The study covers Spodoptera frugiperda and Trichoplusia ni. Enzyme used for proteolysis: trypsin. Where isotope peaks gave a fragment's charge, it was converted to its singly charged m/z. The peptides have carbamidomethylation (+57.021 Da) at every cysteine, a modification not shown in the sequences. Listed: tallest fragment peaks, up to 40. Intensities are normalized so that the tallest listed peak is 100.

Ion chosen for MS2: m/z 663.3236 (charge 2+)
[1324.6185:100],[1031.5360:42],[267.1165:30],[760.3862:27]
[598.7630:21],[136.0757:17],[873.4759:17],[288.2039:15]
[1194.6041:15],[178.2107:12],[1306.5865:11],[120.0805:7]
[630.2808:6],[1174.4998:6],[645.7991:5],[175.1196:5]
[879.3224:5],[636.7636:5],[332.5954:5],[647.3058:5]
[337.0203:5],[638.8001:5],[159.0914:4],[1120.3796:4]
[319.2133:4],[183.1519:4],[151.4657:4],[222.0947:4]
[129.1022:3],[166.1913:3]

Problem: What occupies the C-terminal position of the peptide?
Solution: R = arginine.

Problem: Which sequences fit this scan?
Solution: MYGTLLEDDLR - very high, 99%

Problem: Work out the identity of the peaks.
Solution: 136.08 = immonium Y; 175.12 = y1; 267.12 = a2; 288.20 = y2; 630.28 = y5-NH3; 647.31 = y5; 760.39 = y6; 873.48 = y7; 1031.54 = y9; 1194.60 = y10

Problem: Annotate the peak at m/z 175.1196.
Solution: m/z 175.1196 is identified as y1, representing the last residue (R), charge 1+.

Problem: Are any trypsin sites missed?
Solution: None present.